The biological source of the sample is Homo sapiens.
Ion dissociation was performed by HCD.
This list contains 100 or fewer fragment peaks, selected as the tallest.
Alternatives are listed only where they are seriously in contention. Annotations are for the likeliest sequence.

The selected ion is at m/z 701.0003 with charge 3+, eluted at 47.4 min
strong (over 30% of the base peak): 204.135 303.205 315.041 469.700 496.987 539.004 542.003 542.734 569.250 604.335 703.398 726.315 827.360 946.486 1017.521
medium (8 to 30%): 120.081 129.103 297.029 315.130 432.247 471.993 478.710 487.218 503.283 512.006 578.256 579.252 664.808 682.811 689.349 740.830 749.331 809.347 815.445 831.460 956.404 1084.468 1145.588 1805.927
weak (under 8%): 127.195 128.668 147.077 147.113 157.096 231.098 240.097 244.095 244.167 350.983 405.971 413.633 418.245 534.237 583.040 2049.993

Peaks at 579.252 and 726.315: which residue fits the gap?
For a gap of 147.063, the match is phenylalanine (F), with residue mass 147.068.

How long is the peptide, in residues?
Number of residues: 19.

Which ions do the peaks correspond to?
mz,ion
147.113,y1
204.135,y2
303.205,y3
432.247,y4
503.283,y5
604.335,y6
703.398,y7
831.460,y8
946.486,y9
1017.521,y10
1145.588,y11
579.252,b5
726.315,b6
827.360,b7
956.404,b8
478.710,b8^2
1084.468,b9
542.734,b9^2
578.256,b10^2
749.331,b13^2
129.103,y1-H2O
809.347,b7-H2O
469.700,b8-H2O^2
569.250,b10-H2O^2
740.830,b13-NH3^2
157.096,internal-VG
231.098,internal-TE
244.095,internal-DQ
315.130,internal-QAD
120.081,Imm-F

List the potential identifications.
{"KM[Oxidation]TDSFTEQADQVTAEVGK": "secure, 99%"}

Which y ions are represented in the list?
y1, y2, y3, y4, y5, y6, y7, y8, y9, y10 and y11.